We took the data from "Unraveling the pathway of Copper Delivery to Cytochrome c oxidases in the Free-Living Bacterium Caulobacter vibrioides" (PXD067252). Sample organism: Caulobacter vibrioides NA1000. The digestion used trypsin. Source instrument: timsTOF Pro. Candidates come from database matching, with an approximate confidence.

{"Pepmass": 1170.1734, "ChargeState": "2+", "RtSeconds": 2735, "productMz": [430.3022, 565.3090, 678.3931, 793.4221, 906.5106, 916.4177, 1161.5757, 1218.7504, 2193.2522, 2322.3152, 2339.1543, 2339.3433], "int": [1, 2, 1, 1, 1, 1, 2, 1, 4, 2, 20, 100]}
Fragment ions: y4 430.3022 | y11 1218.7504 | b5 565.3090 | b6 678.3931 | b7 793.4221 | b8 906.5106 | b20 2193.2522 | precursor 2339.3433
First choice: SNIHIIDLSQSIPLLHQALVK
P(correct): 90%
Calculated mass: 2338.3373 Da | Matched intensity: 82% | Cleavages seen: 7 of 20 | From protein: Small ribosomal subunit protein uS2 (rpsB, B8GWS3) | Neutral mass: 2338.332 Da | Stretches of unproven order: S1-I5, S9-Q10, S11-Q17, A18-V20